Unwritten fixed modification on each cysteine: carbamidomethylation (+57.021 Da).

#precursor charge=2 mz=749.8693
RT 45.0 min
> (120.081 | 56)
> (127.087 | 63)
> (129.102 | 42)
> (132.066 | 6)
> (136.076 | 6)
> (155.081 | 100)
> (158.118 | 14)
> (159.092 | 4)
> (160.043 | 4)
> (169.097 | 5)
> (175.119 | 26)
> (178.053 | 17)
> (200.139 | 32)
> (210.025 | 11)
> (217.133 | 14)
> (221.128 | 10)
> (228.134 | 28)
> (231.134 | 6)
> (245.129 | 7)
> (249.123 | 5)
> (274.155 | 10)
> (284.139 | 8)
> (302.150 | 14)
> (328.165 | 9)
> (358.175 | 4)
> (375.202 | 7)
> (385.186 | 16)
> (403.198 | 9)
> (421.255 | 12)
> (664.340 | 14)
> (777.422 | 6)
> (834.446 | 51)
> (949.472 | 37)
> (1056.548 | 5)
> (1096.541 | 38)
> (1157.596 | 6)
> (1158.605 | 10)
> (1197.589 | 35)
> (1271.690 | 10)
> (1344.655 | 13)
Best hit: GPFTFDGINEFVR (confident)
Formula: C70H99N17O20
Calculated mass: 1497.7252 Da
Mass error: -0.8 ppm
Share of listed intensity explained: 79%
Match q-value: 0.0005
Neutral mass: 1497.724 Da
Order not shown by the fragments: G1-P2, N9-E10, F11-V12
Assignments:
* 120.081 = imm. F
* 127.087 = a2
* 155.081 = b2
* 175.119 = y1
* 200.139 = internal-IN-CO
* 217.133 = internal-PF-CO
* 221.128 = internal-FT-CO
* 228.134 = internal-IN
* 245.129 = internal-PF
* 249.123 = internal-FT
* 274.155 = a3
* 284.139 = b3-H2O
* 302.150 = b3
* 375.202 = a4
* 385.186 = b4-H2O
* 403.198 = b4
* 421.255 = y3
* 664.340 = y5
* 777.422 = y6
* 834.446 = y7
* 949.472 = y8
* 1096.541 = y9
* 1197.589 = y10
* 1344.655 = y11

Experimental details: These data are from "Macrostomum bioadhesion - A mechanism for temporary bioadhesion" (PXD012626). The sample was sourced from Macrostomum lignano. Experimental condition: strain: DV1; material: adhesive footprints. Peptides were produced with trypsin as the protease. Instrument: Q Exactive; fragmentation: HCD.